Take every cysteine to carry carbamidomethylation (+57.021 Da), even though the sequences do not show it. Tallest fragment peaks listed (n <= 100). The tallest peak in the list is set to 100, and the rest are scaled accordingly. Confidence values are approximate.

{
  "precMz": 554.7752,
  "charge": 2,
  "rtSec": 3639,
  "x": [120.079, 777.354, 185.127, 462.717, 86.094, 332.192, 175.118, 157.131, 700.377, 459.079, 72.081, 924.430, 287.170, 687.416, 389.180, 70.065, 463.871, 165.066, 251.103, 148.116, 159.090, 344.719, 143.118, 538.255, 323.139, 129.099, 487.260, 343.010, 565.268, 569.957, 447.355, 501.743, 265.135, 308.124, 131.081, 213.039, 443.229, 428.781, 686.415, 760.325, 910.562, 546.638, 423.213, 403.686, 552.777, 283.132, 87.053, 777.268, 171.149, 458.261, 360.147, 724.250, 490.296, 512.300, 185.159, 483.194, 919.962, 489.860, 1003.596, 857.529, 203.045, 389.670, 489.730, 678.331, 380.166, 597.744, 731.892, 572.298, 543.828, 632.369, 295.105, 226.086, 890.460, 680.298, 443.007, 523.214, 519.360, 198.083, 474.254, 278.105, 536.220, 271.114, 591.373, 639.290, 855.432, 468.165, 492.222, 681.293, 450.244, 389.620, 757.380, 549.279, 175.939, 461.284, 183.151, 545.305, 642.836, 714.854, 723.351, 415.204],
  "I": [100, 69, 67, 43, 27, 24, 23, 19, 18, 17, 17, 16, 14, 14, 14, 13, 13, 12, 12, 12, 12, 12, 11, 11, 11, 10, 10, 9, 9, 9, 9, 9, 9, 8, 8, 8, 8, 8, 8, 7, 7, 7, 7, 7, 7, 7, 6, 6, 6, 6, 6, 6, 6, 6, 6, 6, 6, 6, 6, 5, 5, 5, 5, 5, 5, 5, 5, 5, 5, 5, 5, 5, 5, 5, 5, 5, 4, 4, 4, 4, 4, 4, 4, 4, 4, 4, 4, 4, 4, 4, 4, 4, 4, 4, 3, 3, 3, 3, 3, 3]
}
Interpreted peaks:
175.118 → y1+
450.244 → y3+
565.268 → y4+
680.298 → y5+
777.354 → y6+
389.180 → y6++
924.430 → y7+
462.717 → y7++
185.127 → b2+
332.192 → b3+
760.325 → y6-NH3+
157.131 → a2+
70.065 → immonium P
86.094 → immonium L/I
120.079 → immonium F
Top hit: ALFPDDFQR
Chance of being right: 0.99
Close rivals: -
Modified residues: none | Elemental formula: C51H73N13O15 | Calculated mass: 1107.5349 Da | Cleavages seen: 6 of 8 | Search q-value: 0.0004 | Protein: Phosphorylated carbohydrates phosphatase (L484_023341, W9S5E8) | Protein positions: 79-87 | Order not shown by the fragments: A1-L2, F7-Q8

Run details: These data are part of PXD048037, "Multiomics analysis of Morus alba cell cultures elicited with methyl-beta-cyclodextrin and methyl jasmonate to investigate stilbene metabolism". The sample originates from Morus alba. Recorded for this sample: material: suspension culture cells; extract: total protein, phenol extraction, tryptic digest. The sample was digested using trypsin. The measurements used 6550 iFunnel Q-TOF LC/MS as the mass spectrometer and CID for fragmentation.